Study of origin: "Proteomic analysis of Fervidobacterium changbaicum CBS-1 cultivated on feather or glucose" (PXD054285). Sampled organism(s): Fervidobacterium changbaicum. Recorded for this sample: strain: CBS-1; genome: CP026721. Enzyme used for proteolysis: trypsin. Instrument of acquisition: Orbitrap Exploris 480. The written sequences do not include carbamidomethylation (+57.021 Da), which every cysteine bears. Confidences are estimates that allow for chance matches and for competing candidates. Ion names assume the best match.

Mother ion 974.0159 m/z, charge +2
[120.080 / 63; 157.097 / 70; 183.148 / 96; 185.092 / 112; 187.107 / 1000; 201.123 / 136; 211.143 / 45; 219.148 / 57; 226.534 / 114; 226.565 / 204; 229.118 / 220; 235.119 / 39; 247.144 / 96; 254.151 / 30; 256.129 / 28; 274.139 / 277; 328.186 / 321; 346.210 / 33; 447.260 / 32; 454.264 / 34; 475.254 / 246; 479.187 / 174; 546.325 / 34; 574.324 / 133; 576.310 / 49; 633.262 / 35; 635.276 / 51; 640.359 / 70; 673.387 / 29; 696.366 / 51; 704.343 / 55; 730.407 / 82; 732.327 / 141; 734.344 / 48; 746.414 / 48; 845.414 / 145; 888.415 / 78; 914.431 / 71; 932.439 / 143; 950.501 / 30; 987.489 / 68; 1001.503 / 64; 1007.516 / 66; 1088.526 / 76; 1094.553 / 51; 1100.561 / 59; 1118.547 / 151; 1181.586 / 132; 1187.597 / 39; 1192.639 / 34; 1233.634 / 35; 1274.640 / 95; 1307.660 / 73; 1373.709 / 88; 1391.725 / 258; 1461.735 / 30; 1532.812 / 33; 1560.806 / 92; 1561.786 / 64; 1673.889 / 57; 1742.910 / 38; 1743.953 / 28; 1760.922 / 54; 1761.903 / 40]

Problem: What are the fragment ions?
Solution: [(120.080, "imm F"), (157.097, "int VG"), (185.092, "int SP"), (187.107, "y2"), (201.123, "a2"), (219.148, "int VF-CO"), (229.118, "b2"), (235.119, "int PH"), (247.144, "int VF"), (254.151, "int GVP"), (256.129, "y3-H2O"), (274.139, "y3"), (328.186, "b3"), (346.210, "int VFV"), (447.260, "a4"), (454.264, "int PGVIS"), (475.254, "b4"), (479.187, "int PHED"), (546.325, "a5"), (574.324, "b5"), (633.262, "int PHEDPG"), (640.359, "y7"), (673.387, "b6"), (730.407, "b7"), (1118.547, "y11"), (1192.639, "b11"), (1274.640, "y13"), (1307.660, "b12"), (1373.709, "y14"), (1461.735, "b14"), (1532.812, "a15"), (1560.806, "b15"), (1673.889, "b16"), (1742.910, "b17-H2O"), (1760.922, "b17")]

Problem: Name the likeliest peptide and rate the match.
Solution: DIVFVVGVPHEDPGVISPA
Match probability: 99%

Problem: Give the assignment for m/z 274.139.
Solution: The identity of the m/z 274.139 peak is y3: the last 3 residues (SPA), charge 1+.

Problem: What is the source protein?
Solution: DUF3798 domain-containing protein (CBS1_05965, A0ABX5QSL4), residues 107 to 125.